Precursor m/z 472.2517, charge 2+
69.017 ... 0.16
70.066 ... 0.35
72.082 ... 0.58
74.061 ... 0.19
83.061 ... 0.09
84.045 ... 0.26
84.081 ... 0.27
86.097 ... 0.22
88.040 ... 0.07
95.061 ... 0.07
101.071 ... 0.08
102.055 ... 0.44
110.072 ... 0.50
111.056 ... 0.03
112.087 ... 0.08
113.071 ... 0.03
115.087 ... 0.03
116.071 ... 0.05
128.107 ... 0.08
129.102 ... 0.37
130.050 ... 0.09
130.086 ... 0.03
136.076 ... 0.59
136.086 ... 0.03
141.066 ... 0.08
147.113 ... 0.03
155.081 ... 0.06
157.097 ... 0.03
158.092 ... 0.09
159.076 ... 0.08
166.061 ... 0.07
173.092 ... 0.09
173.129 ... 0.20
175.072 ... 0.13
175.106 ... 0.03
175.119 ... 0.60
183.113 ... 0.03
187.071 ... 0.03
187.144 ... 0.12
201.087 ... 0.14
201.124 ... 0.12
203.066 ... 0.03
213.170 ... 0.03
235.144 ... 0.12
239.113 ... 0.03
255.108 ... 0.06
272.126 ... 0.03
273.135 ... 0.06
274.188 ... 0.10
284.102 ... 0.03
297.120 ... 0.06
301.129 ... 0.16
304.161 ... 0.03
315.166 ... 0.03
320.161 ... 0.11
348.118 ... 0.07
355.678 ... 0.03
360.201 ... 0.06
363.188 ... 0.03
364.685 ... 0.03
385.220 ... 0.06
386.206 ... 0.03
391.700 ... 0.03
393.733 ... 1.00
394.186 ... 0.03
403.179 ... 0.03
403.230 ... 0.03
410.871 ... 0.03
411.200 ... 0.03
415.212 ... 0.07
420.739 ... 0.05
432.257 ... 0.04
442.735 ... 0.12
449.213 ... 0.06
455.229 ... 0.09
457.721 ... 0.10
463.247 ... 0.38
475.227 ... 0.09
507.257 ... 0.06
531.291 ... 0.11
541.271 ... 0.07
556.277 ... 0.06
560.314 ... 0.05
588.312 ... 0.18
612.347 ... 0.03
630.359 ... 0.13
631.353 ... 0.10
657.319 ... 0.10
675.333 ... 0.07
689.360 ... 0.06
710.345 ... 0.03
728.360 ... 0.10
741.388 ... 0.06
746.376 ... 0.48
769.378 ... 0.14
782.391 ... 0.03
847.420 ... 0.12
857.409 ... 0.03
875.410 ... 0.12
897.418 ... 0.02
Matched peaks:
- y1 +R, 175.12
- y2 +E, 304.16
- y3 +V, 403.23
- y4 +Q, 531.29
- y5 +V, 630.36
- y6^2 +R, 393.73
- b4, 541.27
- b6 +VE, 769.38
- y1-NH3, 158.09
- y3-NH3, 386.21
- y5-H2O, 612.35
- b2-NH3, 297.12
- a1, 130.05
- a3, 385.22
- a6, 741.39
- precursor-H2O^2, 463.25
- Imm-V, 72.08
- Imm-E-H2O, 84.05
- Imm-D, 88.04
- Imm-Q, 101.07
- Imm-E, 102.06
- Imm-R-NH3, 112.09
Candidates:
1. [+42.0106]-DRVQVER (confidence 0.60)
Measured neutral mass: 942.489 Da

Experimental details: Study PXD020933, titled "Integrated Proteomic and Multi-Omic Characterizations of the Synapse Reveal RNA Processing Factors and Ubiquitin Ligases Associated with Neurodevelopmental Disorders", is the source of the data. The study's record names Homo sapiens and Mus musculus. Experimental condition: strain: hiPSC-derived induced neurons; material: induced neurons; time: 3 weeks; extract: postsynaptic density fraction. Proteins were subjected to digestion with trypsin. The spectra come from Q Exactive, and fragmentation was by HCD.